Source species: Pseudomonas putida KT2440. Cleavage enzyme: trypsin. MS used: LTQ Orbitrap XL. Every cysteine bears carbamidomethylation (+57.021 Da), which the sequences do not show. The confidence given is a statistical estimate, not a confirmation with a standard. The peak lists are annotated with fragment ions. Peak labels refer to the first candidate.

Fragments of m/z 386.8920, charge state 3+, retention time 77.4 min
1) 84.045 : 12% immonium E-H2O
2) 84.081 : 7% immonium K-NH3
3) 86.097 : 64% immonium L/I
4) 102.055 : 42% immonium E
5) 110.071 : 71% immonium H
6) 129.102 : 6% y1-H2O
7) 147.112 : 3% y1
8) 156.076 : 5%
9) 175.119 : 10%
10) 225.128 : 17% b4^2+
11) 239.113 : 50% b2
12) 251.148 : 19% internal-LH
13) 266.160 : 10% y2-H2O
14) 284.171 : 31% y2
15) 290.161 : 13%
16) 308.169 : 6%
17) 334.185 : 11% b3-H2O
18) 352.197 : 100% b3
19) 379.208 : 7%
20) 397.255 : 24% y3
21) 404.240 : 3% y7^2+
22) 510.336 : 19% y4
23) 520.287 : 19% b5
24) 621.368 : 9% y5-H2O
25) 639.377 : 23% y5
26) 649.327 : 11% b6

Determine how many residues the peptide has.
It contains 10 residues.

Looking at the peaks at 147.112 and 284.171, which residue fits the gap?
The residue mass of histidine (H) is 137.059, which matches the gap of 137.059.

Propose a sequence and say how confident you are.
HTLPAELLHK
Confidence: 99%

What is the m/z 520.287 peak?
For m/z 520.287, the assignment is b5: the first 5 residues (HTLPA), charge 1+.

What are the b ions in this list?
b2, b3, b4, b5 and b6.

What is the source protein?
S-adenosylmethionine synthase (metK, Q88D60), residues 211 to 220.